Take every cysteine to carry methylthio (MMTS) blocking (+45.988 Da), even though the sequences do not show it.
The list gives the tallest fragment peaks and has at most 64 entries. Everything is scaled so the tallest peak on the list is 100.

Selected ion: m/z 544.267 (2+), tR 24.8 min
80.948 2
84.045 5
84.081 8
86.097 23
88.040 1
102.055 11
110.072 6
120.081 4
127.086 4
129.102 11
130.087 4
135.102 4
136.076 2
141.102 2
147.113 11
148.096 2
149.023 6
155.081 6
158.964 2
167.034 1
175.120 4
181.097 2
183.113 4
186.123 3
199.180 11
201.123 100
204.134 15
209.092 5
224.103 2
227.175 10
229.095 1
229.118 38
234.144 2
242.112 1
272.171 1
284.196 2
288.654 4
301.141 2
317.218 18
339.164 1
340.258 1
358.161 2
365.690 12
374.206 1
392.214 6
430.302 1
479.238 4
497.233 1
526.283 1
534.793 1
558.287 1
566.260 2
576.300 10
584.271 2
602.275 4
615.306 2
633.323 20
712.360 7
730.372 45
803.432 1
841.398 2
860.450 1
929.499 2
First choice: DLEPGPSGTSK
Probability: 99%
Lower-ranked matches: -
Mods: none; Calculated monoisotopic mass: 1086.5193 Da; Matched intensity: 72%; Cleavages seen: 7 of 10; From protein: Symplekin (SYMPK, Q92797); Organism: Homo sapiens; Order taken from the database: D1-L2, P6-S7, G8-T9
Fragment annotation:
  147.113 y1
  234.144 y2
  392.214 y4
  576.300 y6
  288.654 y6++
  633.323 y7
  730.372 y8
  365.690 y8++
  229.118 b2
  358.161 b3
  129.102 y1-H2O
  130.087 y1-NH3
  374.206 y4-H2O
  558.287 y6-H2O
  615.306 y7-H2O
  712.360 y8-H2O
  841.398 y9-H2O
  88.040 a1
  201.123 a2
  127.086 int PG-CO
  155.081 int PG
  224.103 int GPS-H2O
  242.112 int GPS
  339.164 int PGPS
  497.233 int PGPSGT
  84.045 E-H2O immonium
  84.081 K-NH3 immonium
  86.097 L/I immonium
  102.055 E immonium

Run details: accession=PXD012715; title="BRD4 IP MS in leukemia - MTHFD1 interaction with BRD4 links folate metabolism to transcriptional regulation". Taxonomy: Homo sapiens. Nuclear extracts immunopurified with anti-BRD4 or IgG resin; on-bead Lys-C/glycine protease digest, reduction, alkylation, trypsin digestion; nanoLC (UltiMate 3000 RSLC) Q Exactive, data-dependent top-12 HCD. Sample details: material: nuclear extract of leukemia cells; extract: BRD4 immunopurification, on-bead digest. The proteins underwent trypsin digestion. Which instrument and fragmentation? Q Exactive and HCD.